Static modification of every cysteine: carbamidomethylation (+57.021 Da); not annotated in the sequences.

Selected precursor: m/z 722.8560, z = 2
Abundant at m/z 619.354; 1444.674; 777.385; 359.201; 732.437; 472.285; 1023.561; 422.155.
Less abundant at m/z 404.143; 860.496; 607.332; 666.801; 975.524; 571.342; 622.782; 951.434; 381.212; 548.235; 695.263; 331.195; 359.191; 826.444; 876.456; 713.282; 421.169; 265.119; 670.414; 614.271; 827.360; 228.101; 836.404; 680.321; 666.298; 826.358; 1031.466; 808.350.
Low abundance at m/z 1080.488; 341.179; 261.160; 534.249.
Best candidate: EYEYQIFIPSR - high, 99%
Mass error: -4.1 ppm; Cleavages seen: 6 of 10; Source protein: Arrestin-related trafficking adapter 3 (ALY2, P47029); Location: 465-475; Taxon: Saccharomyces cerevisiae; Precursor neutral mass: 1443.697 Da; Order taken from the database: E1-E3, P9-R11
Annotation: y3 359.201, y4 472.285, y5 619.354, y6 732.437, y7 860.496, y8 1023.561, b3 422.155, b5 713.282, b6 826.358, b3-H2O 404.143, b5-H2O 695.263, b6-H2O 808.350, a2 265.119, int IF 261.160, int EYQ 421.169

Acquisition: The sample is from Saccharomyces cerevisiae. Protease for the digest: trypsin. The peptides were measured on timsTOF Pro.